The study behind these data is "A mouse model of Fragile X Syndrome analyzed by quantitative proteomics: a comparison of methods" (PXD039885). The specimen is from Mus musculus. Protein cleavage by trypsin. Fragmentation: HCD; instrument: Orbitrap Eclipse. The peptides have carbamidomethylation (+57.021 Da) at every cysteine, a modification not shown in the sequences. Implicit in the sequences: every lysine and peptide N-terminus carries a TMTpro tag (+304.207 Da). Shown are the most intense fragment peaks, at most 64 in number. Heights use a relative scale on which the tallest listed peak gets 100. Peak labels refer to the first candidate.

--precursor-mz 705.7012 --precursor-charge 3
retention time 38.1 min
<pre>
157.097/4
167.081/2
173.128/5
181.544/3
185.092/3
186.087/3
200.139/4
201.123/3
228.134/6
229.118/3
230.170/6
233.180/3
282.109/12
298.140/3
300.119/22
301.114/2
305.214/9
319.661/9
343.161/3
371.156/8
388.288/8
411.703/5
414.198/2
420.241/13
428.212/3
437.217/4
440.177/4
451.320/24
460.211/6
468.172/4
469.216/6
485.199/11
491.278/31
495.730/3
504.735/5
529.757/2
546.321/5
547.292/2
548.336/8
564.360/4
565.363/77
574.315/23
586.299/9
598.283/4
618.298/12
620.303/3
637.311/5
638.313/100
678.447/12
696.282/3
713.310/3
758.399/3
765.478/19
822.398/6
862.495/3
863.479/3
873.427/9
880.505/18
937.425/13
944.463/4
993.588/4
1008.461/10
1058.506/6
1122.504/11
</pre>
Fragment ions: {"y1": 451.320, "y2": 565.363, "y3": 678.447, "y4": 765.478, "y5": 880.505, "y6": 993.588, "b1": 420.241, "b2": 491.278, "b3": 638.313, "b5": 822.398, "b6": 937.425, "b7": 1008.461, "b8": 1122.504, "y2-NH3": 548.336, "y5-H2O": 862.495, "y5-NH3": 863.479, "b3-CH4SO": 574.315, "b3-H2O": 620.303, "b5-CH4SO": 758.399, "b6-CH4SO": 873.427, "b7-CH4SO": 944.463, "b8-CH4SO": 1058.506, "internal PS-CO": 157.097, "internal PS-H2O": 167.081, "internal SI-CO": 173.128, "internal PS": 185.092, "internal AN": 186.087, "internal NL-CO": 200.139, "internal SI": 201.123, "internal NL": 228.134, "internal LN(deam)": 229.118, "internal PSD-H2O": 282.109, "internal PSD": 300.119, "internal DAN": 301.114, "internal NLN(deam)": 343.161, "internal PSDA": 371.156, "internal DANL": 414.198, "internal PSDAN": 485.199, "internal PSDANL": 598.283, "cleaved tag": 305.214}
Candidates: {"DAM(ox)PSDANLN(deam)SINK": 0.99}
Modifications: oxidation on M3 and deamidation on N10; Error: +0.3 ppm; Intensity explained: 81%; Bond coverage: 12 of 13; Species: Mus musculus; Precursor neutral mass: 2114.082 Da; Residues the ladder does not order: P4-S5